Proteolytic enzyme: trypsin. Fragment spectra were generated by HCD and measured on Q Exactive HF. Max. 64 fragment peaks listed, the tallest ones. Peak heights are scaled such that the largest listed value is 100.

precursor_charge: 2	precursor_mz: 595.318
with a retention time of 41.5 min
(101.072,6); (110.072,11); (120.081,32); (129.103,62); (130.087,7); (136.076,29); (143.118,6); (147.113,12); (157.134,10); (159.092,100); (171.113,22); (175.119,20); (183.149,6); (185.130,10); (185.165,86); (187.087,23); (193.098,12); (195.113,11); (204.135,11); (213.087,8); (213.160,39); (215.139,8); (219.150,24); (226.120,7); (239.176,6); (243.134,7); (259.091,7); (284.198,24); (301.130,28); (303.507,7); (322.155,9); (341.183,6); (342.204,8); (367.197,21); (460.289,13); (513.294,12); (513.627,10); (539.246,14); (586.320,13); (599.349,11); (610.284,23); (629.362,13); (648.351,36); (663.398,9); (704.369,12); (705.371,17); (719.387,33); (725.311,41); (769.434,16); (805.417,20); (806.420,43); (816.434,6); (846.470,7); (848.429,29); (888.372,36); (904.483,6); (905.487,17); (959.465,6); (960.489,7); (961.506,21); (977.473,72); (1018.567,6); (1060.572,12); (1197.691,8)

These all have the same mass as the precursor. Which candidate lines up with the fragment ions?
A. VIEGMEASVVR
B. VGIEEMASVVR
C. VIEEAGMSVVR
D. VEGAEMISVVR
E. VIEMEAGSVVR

C, i.e. VIEEAGMSVVR.

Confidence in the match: 99%
Annotation: 185.165: a2, 977.473: y9, 213.160: b2, 648.351: y6, 719.387: y7, 848.429: y8, 175.119: y1, 460.289: y4, 342.204: b3, 959.465: y9-18